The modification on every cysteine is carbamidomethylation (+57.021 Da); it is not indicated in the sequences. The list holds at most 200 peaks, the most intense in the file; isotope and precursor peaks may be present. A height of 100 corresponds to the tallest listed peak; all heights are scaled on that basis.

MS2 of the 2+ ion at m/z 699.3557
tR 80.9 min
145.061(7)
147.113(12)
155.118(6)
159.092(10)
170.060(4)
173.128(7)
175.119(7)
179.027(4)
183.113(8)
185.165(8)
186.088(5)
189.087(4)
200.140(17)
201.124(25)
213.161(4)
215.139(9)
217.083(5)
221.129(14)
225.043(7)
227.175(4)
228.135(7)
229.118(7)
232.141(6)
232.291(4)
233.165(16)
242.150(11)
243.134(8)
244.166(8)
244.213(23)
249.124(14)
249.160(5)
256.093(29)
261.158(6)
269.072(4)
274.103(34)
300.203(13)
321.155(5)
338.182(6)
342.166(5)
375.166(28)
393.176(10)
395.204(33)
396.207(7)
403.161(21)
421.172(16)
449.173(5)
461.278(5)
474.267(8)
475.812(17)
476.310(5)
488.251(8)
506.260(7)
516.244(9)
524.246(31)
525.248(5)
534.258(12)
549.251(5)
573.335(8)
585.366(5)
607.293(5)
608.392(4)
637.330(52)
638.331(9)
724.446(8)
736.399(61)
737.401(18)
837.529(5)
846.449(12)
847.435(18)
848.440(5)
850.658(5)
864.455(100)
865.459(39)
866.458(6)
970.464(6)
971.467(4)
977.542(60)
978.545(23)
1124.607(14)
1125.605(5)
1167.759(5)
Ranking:
1. GDTFIQVLEGRY (confident)
Chemical formula: C63H96N16O20; Precursor error: -1.3 ppm; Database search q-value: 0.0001; Source protein: (2r)-phospho-3-sulfolactate synthase, putative (EHI_026480, C4M5W1); Protein positions: 248-259
Peak annotations: 145.061 a2 | 185.165 internal VL-CO | 189.087 internal DT-CO | 200.140 internal QV-CO | 213.161 internal VL | 215.139 internal LE-CO | 217.083 internal DT | 221.129 internal TF-CO | 228.135 internal QV | 233.165 internal FI-CO | 242.150 internal IQ | 243.134 internal LE | 249.124 internal TF | 256.093 b3-H2O | 261.158 internal FI | 274.103 b3 | 321.155 y2-NH3 | 338.182 y2 | 393.176 a4 | 395.204 y3 | 396.207 y3 M+1 | 403.161 b4-H2O | 421.172 b4 | 506.260 a5 | 516.244 b5-H2O | 524.246 y4 | 525.248 y4 M+1 | 534.258 b5 | 637.330 y5 | 638.331 y5 M+1 | 736.399 y6 | 737.401 y6 M+1 | 846.449 y7-H2O | 847.435 y7-NH3 | 848.440 y7-NH3 M+1 | 864.455 y7 | 865.459 y7 M+1 | 866.458 y7 M+2 | 977.542 y8 | 978.545 y8 M+1 | 1124.607 y9 | 1125.605 y9 M+1

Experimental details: The sample derives from Entamoeba histolytica HM-1:IMSS. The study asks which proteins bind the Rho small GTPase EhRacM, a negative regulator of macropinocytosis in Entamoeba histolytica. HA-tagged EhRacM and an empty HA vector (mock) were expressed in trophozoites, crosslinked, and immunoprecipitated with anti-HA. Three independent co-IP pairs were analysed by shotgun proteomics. Experimental condition: strain: HM-1:IMSS; material: trophozoites; genotype: HA-EhRacM overexpression; treatment: DSP crosslinking; medium: BIS medium; extract: anti-HA co-immunoprecipitation eluate. The digestion used trypsin. The spectra were recorded on Orbitrap Fusion Lumos.